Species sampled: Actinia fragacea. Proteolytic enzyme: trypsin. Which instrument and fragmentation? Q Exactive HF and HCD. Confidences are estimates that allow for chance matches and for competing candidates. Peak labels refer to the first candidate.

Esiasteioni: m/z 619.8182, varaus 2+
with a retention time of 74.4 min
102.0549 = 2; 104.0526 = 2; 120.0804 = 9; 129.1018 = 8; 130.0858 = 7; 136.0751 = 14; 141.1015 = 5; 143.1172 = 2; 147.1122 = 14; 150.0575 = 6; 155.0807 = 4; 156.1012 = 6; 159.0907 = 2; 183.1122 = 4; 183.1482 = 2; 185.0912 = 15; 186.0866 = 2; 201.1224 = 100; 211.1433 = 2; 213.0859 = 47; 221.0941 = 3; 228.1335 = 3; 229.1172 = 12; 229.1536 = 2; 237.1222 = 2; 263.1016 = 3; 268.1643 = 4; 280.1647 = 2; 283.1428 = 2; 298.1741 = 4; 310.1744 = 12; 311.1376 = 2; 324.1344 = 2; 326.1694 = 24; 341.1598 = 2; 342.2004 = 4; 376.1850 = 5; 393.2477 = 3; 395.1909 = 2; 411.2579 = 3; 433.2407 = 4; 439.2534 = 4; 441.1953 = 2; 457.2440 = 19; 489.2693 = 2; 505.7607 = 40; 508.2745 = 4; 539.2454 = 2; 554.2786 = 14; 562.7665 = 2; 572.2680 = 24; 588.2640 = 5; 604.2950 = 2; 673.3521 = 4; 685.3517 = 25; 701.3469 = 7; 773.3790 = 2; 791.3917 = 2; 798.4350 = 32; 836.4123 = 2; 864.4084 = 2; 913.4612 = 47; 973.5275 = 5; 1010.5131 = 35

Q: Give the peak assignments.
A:
147.1122,y1
310.1744,y2
457.2440,y3
572.2680,y4
685.3517,y5
798.4350,y6
913.4612,y7
1010.5131,y8
505.7607,y8^2+
229.1172,b2
326.1694,b3
441.1953,b4
554.2786,b5
129.1018,y1-H2O
130.0858,y1-NH3
201.1224,a2
298.1741,a3
183.1482,int(IP-CO)
185.0912,int(PD-CO)
211.1433,int(IP)
213.0859,int(PD)
263.1016,int(DF)
283.1428,int(FY-CO)
311.1376,int(FY)
342.2004,int(DII)
376.1850,int(IDF)
439.2534,int(IPDI)
489.2693,int(IIDF)
539.2454,int(IDFY)
701.3469,int(PDIIDF)
120.0804,Imm-F
136.0751,Imm-Y

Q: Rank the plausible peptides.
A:
#1 DIPDIIDFYK, confident, 99%

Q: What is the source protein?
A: Adapter molecule crk-like (LOC116308625, A0A6P8J5I7, Actinia tenebrosa), residues 74 to 83.

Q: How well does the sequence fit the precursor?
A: The error is -1.0 ppm, given a calculated m/z of 619.8188.